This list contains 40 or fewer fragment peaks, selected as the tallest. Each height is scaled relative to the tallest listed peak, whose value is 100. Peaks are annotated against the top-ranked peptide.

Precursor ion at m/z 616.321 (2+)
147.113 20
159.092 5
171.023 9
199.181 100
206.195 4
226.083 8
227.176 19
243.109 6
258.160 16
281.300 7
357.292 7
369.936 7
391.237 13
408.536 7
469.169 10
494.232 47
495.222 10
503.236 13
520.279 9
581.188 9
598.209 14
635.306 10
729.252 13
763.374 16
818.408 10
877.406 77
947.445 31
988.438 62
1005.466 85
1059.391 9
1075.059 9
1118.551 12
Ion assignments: a_2 (199.181); y_8 (1005.466); y_7 (877.406); y_8-NH3 (988.438); y_8-H2O²⁺ (494.232); y_1 (147.113); b_2 (227.176); y_6 (763.374); y_8²⁺ (503.236); y_3 (391.237); y_9 (1118.551); y_5 (635.306); y_4 (520.279); internal-QN (243.109)
Assignment: LIQNQDEMLK (toss-up) or LIQNQDEMIK (toss-up)
Measured neutral mass: 1230.627 Da

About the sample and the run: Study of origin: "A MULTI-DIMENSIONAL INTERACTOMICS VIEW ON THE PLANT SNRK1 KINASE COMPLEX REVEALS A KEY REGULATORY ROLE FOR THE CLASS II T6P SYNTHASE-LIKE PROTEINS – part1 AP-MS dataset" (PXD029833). Sample origin: Arabidopsis thaliana. Proteins were cut into peptides with trypsin.